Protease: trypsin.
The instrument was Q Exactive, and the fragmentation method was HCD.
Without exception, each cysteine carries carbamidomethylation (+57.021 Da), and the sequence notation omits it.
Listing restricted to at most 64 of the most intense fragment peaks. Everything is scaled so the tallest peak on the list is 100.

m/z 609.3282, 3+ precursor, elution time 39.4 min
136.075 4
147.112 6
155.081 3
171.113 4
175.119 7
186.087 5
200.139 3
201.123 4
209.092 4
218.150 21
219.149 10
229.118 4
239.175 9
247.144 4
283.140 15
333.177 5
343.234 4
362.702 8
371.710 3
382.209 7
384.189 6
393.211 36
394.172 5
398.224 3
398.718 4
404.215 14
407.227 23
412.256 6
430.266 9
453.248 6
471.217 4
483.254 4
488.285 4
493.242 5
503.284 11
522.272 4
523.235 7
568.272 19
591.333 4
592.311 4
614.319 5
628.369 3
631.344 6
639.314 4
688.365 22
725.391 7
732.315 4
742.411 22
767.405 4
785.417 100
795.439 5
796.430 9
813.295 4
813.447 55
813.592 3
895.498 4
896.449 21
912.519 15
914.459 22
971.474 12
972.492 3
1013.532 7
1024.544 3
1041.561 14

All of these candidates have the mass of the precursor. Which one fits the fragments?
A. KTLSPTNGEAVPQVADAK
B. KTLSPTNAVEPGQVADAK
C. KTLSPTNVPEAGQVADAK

(B)
In terms of matched b and y ions, the counts are 11 for A, 20 for B and 13 for C.

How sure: 99%
Ion assignments: y1 (147.112); y2 (218.150); y3 (333.177); y4 (404.215); y5 (503.284); y6 (631.344); y7 (688.365); y8 (785.417); y8 2+ (393.211); y9 (914.459); y10 (1013.532); b3 (343.234); b4 (430.266); b6 (628.369); b7 (742.411); b7 2+ (371.710); b8 (813.447); b8 2+ (407.227); b9 (912.519); b10 (1041.561); y2-H2O (200.139); y2-NH3 (201.123); y6-NH3 (614.319); y8-H2O (767.405); y9-H2O (896.449); b4-H2O (412.256); b7-NH3 (725.391); b7-H2O 2+ (362.702); b8-H2O (795.439); b8-NH3 (796.430); b8-H2O 2+ (398.224); b8-NH3 2+ (398.718); b9-NH3 (895.498); b10-NH3 (1024.544); int(PG) (155.081); int(AV) (171.113); int(NA) (186.087); int(VE) (229.118); int(PGQ) (283.140); int(PGQV) (382.209); int(PTNA) (384.189); int(PGQVA) (453.248); int(PTNAV) (483.254); int(PGQVAD) (568.272)